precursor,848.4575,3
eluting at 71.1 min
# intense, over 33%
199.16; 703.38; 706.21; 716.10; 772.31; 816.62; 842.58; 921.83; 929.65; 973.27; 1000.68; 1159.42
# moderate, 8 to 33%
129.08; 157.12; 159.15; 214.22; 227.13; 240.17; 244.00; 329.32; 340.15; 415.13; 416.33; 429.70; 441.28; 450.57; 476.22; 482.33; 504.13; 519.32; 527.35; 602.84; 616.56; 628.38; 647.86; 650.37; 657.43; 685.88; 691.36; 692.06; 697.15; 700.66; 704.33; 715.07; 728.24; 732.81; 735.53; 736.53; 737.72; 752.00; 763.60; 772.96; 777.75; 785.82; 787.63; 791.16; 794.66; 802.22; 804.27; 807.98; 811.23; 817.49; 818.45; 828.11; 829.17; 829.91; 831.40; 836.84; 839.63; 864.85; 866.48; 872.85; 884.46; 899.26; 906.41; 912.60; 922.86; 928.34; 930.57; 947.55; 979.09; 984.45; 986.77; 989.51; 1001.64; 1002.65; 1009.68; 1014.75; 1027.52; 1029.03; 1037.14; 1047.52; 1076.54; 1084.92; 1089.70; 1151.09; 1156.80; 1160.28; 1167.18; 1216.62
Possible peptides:
- LLDETLQEEKKTDALLSQIAER: 99%
Molecular formula: C109H187N29O40
Calculated monoisotopic mass: 2542.3490 Da
Precursor error: +0.7 ppm
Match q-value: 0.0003
Observed mass: 2542.351 Da
Order not fixed by the main ion series: D3-E4, L6-K11, Q18-R22
Peak identities: [(616.56, "y5"), (703.38, "y6"), (816.62, "y7"), (929.65, "y8"), (1000.68, "y9"), (1216.62, "y11"), (986.77, "y17²⁺"), (1037.14, "y18²⁺"), (1159.42, "y20²⁺"), (227.13, "b2"), (715.07, "b12²⁺"), (772.31, "b13²⁺"), (807.98, "b14²⁺"), (864.85, "b15²⁺"), (706.21, "b12-H2O²⁺"), (763.60, "b13-H2O²⁺"), (199.16, "a2"), (842.58, "precursor-H2O³⁺"), (704.33, "y6 13C"), (817.49, "y7 13C"), (1001.64, "y9 13C")]

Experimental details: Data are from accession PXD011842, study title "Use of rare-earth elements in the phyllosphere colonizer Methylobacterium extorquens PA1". organism=Methylorubrum extorquens PA1. Sample conditions: strain: PA1; material: bacterial cells. Digest: trypsin. How were the spectra acquired? On Orbitrap Fusion, using HCD. The fragment scans are low resolution (about ±0.5 m/z).